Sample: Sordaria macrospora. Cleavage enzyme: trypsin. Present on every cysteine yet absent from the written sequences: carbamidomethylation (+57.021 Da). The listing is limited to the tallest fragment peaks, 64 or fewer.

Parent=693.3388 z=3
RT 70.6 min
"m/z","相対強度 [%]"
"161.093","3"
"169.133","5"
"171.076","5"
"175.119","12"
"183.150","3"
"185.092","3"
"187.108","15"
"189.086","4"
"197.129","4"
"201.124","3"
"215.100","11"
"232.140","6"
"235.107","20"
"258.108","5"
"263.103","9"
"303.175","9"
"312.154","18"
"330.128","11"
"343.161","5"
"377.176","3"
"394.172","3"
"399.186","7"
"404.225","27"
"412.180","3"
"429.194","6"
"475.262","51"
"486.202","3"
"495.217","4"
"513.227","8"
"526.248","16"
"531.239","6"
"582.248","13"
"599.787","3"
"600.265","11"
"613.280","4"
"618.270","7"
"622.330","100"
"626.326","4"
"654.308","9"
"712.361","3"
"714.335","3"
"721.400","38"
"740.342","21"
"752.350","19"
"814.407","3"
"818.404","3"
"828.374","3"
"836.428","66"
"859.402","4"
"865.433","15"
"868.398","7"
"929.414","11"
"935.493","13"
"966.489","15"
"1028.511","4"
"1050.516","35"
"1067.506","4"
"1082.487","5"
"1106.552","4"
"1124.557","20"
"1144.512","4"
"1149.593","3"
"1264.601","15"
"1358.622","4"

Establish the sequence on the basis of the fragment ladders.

For the precursor at m/z 693.3388 in charge state 3+, the neutral mass is 2076.995 Da.

In the y series, reading runs from the C-terminus and begins at water plus a proton (19.018):
y1 175.119: +156.101 = R
y2 232.140: +57.021 = G
y3 303.175: +71.035 = A
y4 404.225: +101.050 = T
y5 475.262: +71.037 = A
y6 622.330: +147.068 = F
y7 721.400: +99.070 = V
y8 836.428: +115.028 = D
y9 935.493: +99.065 = V
y10 1050.516: +115.023 = D
y11 1149.593: +99.077 = V
y12 1264.601: +115.008 = D
What remains between the final y ion and the whole peptide (MH+)? 813.40 = unidentified residues

b ions in order from the N-terminus, measured from a proton (1.007):
b2 189.086: +188.079 = a gap that fits G + M, or S + T (order open)
b? 531.239: +342.153 = unidentified residues
b? 618.270: +87.031 = S
b? 814.407: +196.137 = a gap that fits P + V (order open)
b? 929.414: +115.007 = D

So far the sequence reads [188.079 Da][342.153 Da]S[196.137 Da]DVDVDVFATAGR, with masses in place of the unread parts.

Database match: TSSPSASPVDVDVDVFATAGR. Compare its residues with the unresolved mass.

188.079: TS, 188.080 by calculation
342.153: SPSA, 342.154 by calculation
196.137: PV, 196.121 by calculation
Calculated mass 2076.996 Da; observed 2076.995 Da.

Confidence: confident
Fragment annotation:
161.093: a2
169.133: int. PV-CO
171.076: b2-H2O
175.119: y1
185.092: int. SP
187.108: int. VD-CO
189.086: b2
197.129: int. PV
215.100: int. VD
232.140: y2
258.108: b3-H2O
303.175: y3
312.154: int. PVD
330.128: int. DVD
343.161: int. SPSA
399.186: int. SPVD
404.225: y4
429.194: int. VDVD
475.262: y5
513.227: b6-H2O
526.248: int. PVDVD
531.239: b6
600.265: b7-H2O
618.270: b7
622.330: y6
721.400: y7
814.407: b9
818.404: y8-H2O
836.428: y8
929.414: b10
935.493: y9
1050.516: y10
1149.593: y11
1264.601: y12